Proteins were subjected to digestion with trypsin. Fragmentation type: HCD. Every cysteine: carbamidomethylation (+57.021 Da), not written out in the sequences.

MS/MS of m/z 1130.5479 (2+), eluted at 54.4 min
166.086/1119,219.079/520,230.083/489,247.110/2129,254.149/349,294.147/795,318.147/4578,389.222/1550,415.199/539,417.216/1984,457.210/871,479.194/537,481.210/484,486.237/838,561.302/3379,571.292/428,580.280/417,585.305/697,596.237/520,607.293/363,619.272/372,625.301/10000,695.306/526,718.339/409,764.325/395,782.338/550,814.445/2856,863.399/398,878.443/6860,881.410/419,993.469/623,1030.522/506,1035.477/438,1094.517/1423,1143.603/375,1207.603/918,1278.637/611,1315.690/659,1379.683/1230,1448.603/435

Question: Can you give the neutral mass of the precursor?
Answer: It is 2259.081 Da, since (m/z − 1.00728) × 2 gives that value.

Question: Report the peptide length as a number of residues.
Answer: Residue count: 21.

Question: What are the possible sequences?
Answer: VM[Oxidation]AVYDSVTAITDPGVPAYM[Oxidation]K [secure, 99%]

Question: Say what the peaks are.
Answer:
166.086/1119 [unknown],219.079/520 [internal M[Oxidation]A],230.083/489 [unknown],247.110/2129 [b2],254.149/349 [b3-CH4SO],294.147/795 [y2],318.147/4578 [b3],389.222/1550 [a4],415.199/539 [unknown],417.216/1984 [b4],457.210/871 [y3],479.194/537 [internal PAYM[Oxidation]],481.210/484 [internal M[Oxidation]AVY],486.237/838 [unknown],561.302/3379 [y5-CH4SO],571.292/428 [unknown],580.280/417 [b5],585.305/697 [internal PGVPAY],596.237/520 [unknown],607.293/363 [unknown],619.272/372 [unknown],625.301/10000 [y5],695.306/526 [b6],718.339/409 [b7-CH4SO],764.325/395 [b7-H2O],782.338/550 [b7],814.445/2856 [y8-CH4SO],863.399/398 [b8-H2O],878.443/6860 [y8],881.410/419 [b8],993.469/623 [y9],1030.522/506 [y10-CH4SO],1035.477/438 [b10-H2O],1094.517/1423 [y10],1143.603/375 [y11-CH4SO],1207.603/918 [y11],1278.637/611 [y12],1315.690/659 [y13-CH4SO],1379.683/1230 [y13],1448.603/435 [unknown]